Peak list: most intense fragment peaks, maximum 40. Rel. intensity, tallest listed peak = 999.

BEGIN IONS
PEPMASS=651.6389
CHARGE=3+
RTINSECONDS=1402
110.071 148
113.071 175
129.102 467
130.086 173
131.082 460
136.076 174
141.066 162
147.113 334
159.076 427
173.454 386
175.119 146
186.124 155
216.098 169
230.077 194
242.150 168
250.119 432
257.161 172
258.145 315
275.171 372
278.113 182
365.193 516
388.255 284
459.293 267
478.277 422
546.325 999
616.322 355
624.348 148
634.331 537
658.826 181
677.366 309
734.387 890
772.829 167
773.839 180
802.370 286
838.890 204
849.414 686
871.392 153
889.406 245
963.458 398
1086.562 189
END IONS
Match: GTNDTK[+57.0215]GASTNDGMSALQK
How sure: medium
Precursor neutral mass: 1951.895 Da
Assignments: y1-H2O at 129.102; y1-NH3 at 130.086; a2 at 131.082; b2-H2O at 141.066; y1 at 147.113; b2 at 159.076; internal-TN at 216.098; internal-ND at 230.077; internal-LQ at 242.150; y2-H2O at 257.161; y2-NH3 at 258.145; y2 at 275.171; y3 at 388.255; y4 at 459.293; y5 at 546.325; y6 at 677.366; y7 at 734.387; b8 at 802.370; y8 at 849.414; b9-H2O at 871.392; b9 at 889.406; y9 at 963.458

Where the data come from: Species in the dataset: Sulfurospirillum multivorans and Sulfurospirillum cavolei NBRC 109482. Cells lysed by bead mill; crude extract run briefly into SDS gel, band excised, reduced, alkylated, trypsin digested, ZipTip desalted; nano-LC C18 90 min gradient, Orbitrap Fusion DDA with HCD. Recorded for this sample: material: cells; extract: crude extract, short SDS gel cleanup. Peptides were generated by digestion with trypsin. Instrument: Orbitrap Fusion, HCD.